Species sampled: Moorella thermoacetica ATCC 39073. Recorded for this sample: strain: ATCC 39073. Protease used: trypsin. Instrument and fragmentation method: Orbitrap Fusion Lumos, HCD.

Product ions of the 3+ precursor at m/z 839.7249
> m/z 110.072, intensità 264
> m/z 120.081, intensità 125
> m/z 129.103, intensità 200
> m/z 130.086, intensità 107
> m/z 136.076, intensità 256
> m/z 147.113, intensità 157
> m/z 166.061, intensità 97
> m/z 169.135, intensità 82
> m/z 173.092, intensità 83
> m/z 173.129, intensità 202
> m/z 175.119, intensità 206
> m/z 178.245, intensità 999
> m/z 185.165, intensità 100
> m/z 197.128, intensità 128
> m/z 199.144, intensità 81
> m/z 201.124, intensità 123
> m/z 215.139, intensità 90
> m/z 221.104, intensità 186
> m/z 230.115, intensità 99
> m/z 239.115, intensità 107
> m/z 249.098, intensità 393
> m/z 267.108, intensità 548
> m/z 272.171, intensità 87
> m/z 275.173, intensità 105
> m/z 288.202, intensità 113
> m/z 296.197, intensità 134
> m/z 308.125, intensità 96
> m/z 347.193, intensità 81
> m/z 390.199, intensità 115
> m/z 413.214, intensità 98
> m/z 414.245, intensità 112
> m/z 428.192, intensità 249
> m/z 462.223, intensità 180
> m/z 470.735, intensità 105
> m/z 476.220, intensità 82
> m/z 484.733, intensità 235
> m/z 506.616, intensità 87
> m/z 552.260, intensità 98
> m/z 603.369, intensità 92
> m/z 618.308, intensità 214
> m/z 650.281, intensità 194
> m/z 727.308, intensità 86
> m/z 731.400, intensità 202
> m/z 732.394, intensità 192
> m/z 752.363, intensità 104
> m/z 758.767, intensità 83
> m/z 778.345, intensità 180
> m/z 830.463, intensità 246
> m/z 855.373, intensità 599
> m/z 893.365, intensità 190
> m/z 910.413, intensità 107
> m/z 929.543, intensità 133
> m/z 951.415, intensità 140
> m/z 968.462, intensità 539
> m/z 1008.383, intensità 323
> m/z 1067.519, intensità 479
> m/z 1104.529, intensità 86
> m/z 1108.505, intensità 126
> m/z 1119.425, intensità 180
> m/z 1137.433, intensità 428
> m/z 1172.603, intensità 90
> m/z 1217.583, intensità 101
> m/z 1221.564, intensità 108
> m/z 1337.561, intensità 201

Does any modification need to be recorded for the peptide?
No reportable modification.

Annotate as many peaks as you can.
110.072 → imm(H)
120.081 → imm(F)
129.103 → y1-H2O
130.086 → y1-NH3
147.113 → y1
173.129 → internal-TV-CO
197.128 → internal-IT-H2O
201.124 → internal-TV
215.139 → internal-IT
347.193 → y3
428.192 → b7 2+
462.223 → y4
476.220 → b8-NH3 2+
484.733 → b8 2+
650.281 → y6
727.308 → b6
778.345 → y8
855.373 → b7
893.365 → y9
951.415 → b8-NH3
968.462 → b8
1008.383 → y10
1067.519 → b9
1119.425 → y11-H2O
1137.433 → y11
1337.561 → y13

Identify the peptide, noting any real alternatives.
* AFHQENQIVITVEDDGAGMDAEK (0.99)
Probable second peptide in the scan: EHPLTHVGYSYATQVVLLDDAGK, 3+, precursor 838.43. Ions: b2 267.108, y3 275.173, y4 390.199, y6 618.308, y8 830.463